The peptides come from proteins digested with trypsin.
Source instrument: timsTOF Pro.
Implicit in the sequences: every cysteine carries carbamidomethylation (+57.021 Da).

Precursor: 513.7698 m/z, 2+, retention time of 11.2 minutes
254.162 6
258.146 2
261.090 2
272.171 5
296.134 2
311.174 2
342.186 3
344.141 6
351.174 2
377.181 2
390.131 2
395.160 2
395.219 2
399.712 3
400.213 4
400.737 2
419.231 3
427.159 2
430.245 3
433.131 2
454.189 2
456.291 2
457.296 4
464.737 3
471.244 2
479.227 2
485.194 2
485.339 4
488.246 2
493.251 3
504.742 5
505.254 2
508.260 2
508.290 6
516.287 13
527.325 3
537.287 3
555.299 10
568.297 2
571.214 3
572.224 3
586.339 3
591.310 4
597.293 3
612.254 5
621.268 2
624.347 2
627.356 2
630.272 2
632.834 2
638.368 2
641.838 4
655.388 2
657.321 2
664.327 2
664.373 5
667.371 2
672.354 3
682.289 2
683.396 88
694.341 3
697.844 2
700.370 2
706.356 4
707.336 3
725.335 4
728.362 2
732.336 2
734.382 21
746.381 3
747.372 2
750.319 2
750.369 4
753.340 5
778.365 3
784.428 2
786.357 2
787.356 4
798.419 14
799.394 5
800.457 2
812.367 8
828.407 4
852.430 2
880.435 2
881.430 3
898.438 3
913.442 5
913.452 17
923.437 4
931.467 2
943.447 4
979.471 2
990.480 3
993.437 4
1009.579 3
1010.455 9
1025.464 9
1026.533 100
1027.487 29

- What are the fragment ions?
  parent: 1026.533
y5: 683.396
y7: 913.452
y6: 798.419
b3: 344.141
b5: 597.293
y6^2: 399.712
y4: 586.339
y3: 430.245
internal-PRPW: 537.287
b6: 694.341
a7: 852.430
parent-NH3^2: 505.254
b7: 880.435

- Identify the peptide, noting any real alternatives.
  1) LDDPRPWK (99%)